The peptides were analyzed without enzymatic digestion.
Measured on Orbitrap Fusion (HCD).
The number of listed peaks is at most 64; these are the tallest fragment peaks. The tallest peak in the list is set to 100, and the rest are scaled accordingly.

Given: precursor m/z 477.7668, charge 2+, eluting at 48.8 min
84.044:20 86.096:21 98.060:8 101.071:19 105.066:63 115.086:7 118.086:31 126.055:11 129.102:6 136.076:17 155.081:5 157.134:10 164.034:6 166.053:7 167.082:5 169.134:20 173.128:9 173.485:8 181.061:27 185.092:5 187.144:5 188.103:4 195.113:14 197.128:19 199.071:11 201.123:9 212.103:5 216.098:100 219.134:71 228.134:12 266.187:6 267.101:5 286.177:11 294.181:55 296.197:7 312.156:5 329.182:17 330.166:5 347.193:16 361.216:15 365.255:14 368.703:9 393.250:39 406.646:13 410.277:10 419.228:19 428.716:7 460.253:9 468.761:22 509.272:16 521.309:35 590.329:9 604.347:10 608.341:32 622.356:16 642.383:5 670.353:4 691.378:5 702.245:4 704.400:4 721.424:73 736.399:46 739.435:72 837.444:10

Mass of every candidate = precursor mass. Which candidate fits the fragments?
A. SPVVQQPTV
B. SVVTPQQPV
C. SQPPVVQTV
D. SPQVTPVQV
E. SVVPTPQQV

C, sequence SQPPVVQTV.

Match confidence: 99%
Peak identities: 118.086 = y1+, 219.134 = y2+, 347.193 = y3+, 642.383 = y6+, 739.435 = y7+, 216.098 = b2+, 509.272 = b5+, 608.341 = b6+, 736.399 = b7+, 837.444 = b8+, 201.123 = y2-H2O+, 329.182 = y3-H2O+, 330.166 = y3-NH3+, 721.424 = y7-H2O+, 199.071 = b2-NH3+, 590.329 = b6-H2O+, 188.103 = a2+, 468.761 = p-H2O++, 169.134 = internal-PV-CO, 195.113 = internal-PP, 197.128 = internal-PV, 228.134 = internal-VQ, 294.181 = internal-PPV, 296.197 = internal-PVV, 393.250 = internal-PPVV, 521.309 = internal-PPVVQ, 622.356 = internal-PPVVQT, 84.044 = imm. Q-NH3, 101.071 = imm. Q